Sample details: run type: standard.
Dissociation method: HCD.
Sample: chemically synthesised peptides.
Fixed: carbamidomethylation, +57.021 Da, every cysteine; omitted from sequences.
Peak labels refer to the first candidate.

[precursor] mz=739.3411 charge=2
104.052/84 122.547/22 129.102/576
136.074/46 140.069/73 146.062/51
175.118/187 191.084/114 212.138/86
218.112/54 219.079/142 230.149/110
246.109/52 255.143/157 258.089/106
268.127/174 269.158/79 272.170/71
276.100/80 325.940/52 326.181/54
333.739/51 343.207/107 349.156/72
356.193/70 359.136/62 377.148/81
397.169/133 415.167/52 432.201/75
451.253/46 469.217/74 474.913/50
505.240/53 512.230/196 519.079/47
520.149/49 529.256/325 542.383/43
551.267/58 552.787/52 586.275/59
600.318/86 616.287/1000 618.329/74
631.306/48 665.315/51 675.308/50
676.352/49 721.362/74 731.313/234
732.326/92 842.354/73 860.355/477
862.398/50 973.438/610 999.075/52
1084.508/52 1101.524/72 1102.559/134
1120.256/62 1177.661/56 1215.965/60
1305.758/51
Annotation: {"y5": 616.29, "y8": 973.44, "y7": 860.36, "y4": 529.26, "y6": 731.31, "y4-17": 512.23, "y1": 175.12, "b2": 219.08, "int DSPP": 397.17, "a2": 191.08, "int TK": 230.15, "b3-18": 258.09, "b6-18": 600.32, "int TK-18": 212.14, "M immonium": 104.05, "b4": 377.15, "b3": 276.10, "y3": 432.20, "b6": 618.33, "y7-18": 842.35, "a4": 349.16, "y9": 1101.52, "b4-18": 359.14, "y9^2+": 551.27, "b5": 505.24, "int SGT": 246.11, "y9-17": 1084.51, "y12-17^2+": 665.32, "b8": 862.40}
Proposed peptides:
* MSGTKLEDSPPCR (98%)
Elemental formula: C59H100N18O22S2 | Calculated monoisotopic mass: 1476.6701 Da | Precursor error: -1.7 ppm | Stretches of unproven order: M1-S2, P11-C12